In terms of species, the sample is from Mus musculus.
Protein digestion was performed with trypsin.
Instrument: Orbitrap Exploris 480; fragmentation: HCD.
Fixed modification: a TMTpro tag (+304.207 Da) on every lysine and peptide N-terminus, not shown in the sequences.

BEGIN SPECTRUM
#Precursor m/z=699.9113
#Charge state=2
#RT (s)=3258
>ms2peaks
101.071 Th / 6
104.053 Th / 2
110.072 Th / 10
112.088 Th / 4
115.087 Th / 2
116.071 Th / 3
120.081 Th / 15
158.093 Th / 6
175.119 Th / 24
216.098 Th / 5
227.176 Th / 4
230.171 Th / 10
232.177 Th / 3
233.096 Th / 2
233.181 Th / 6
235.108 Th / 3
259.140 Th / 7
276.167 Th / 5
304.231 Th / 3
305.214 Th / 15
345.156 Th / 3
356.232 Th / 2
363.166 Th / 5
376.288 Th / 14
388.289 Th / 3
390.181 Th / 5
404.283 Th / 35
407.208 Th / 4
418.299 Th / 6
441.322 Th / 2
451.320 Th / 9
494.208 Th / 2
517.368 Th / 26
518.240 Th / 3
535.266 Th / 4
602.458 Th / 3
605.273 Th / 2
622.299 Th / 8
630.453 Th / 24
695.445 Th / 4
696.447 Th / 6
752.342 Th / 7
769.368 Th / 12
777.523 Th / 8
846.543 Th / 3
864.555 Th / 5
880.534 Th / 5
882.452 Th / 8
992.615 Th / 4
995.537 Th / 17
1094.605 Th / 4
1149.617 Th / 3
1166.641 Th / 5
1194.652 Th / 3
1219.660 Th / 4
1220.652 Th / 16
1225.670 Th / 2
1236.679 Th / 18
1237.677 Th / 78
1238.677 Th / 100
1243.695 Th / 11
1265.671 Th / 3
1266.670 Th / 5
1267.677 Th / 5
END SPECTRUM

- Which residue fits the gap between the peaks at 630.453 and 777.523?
  Gap: 147.070 | Match: phenylalanine (F) | Residue mass: 147.068

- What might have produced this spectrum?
  VLIFSQMTR
Certainty: 0.99
Other possibilities: none

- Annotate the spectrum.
  101.071 is imm. Q, 104.053 is imm. M, 112.088 is imm. R-NH3, 120.081 is imm. F, 158.093 is y1-NH3, 175.119 is y1, 259.140 is y2-NH3, 276.167 is y2, 305.214 is whole tag, 345.156 is int. FSQ-H2O, 363.166 is int. FSQ, 376.288 is a1, 390.181 is y3-NH3, 404.283 is b1, 407.208 is y3, 494.208 is int. FSQM, 517.368 is b2, 518.240 is y4-NH3, 535.266 is y4, 602.458 is a3, 605.273 is y5-NH3, 622.299 is y5, 630.453 is b3, 752.342 is y6-NH3, 769.368 is y6, 777.523 is b4, 846.543 is b5-H2O, 864.555 is b5, 882.452 is y7, 992.615 is b6, 995.537 is y8